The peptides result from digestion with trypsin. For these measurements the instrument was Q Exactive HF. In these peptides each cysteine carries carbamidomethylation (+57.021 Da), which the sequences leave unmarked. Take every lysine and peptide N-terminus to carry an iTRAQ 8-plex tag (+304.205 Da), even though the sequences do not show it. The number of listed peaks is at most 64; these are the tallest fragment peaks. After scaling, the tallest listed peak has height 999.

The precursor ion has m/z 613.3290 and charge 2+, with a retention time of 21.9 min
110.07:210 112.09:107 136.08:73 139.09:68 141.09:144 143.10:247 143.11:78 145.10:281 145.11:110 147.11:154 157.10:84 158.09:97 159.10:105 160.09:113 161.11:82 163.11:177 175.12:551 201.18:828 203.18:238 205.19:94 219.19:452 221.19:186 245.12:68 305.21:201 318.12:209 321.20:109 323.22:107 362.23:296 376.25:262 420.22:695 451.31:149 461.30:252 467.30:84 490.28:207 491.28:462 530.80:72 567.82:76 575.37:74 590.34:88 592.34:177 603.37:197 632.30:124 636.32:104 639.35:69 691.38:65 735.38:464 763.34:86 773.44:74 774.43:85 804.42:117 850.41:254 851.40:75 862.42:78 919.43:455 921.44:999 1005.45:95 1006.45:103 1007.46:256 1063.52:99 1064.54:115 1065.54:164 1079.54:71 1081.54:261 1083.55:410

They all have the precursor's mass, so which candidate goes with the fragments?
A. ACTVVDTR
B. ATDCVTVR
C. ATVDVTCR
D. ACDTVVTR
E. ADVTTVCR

(E)
Matched b and y fragment ions: 3 for A, 3 for B, 4 for C, 3 for D and 8 for E.

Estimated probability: 0.98
Explained peaks: 112.09 = R-NH3 immonium, 158.09 = y1-NH3, 175.12 = y1, 305.21 = tag ion, 318.12 = y2-NH3, 376.25 = b1, 491.28 = b2, 590.34 = b3, 636.32 = y5, 691.38 = b4, 735.38 = y6, 774.43 = b5-H2O, 850.41 = y7